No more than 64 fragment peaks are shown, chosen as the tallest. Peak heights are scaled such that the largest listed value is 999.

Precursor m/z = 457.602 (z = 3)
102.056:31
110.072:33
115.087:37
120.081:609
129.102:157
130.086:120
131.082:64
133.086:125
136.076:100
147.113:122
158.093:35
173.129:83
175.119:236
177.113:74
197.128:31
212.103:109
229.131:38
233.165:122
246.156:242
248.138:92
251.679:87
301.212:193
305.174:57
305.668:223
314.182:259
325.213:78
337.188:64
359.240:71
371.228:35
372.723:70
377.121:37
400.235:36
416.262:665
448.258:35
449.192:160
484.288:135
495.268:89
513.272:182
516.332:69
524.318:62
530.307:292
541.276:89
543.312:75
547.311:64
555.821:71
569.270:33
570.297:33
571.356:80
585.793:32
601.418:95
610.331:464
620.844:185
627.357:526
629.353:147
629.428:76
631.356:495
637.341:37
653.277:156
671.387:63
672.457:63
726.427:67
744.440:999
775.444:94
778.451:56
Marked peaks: 120.081 -> imm(F) | 158.093 -> y1-17 | 175.119 -> y1 | 212.103 -> int. PN | 229.131 -> y2-17 | 233.165 -> a2 | 246.156 -> y2 | 305.668 -> y6-17^2 | 314.182 -> y6^2 | 359.240 -> y3 | 372.723 -> b6^2 | 400.235 -> b3-17 | 416.262 -> y4 | 484.288 -> int. RIVD | 516.332 -> int. FRIV | 530.307 -> y5 | 547.311 -> y10-17^2 | 555.821 -> y10^2 | 610.331 -> y6-17 | 620.844 -> y11-17^2 | 627.357 -> y6 | 629.353 -> y11^2 | 726.427 -> b6-18 | 744.440 -> b6
Leading candidate: IFRIVDPNGLAR (prob. 99%)
Modified residues: none
Molecular formula: C62H103N19O16
Theoretical neutral mass: 1369.7830 Da
Source protein: Transcription factor ETV6 (ETV6, P41212)
Location: 367-378
Organism: Homo sapiens
Neutral mass: 1369.784 Da
Order not fixed by the main ion series: R3-D6

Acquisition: Taxon: Homo sapiens. The peptides come from proteins digested with trypsin. Peptide fragmentation: HCD.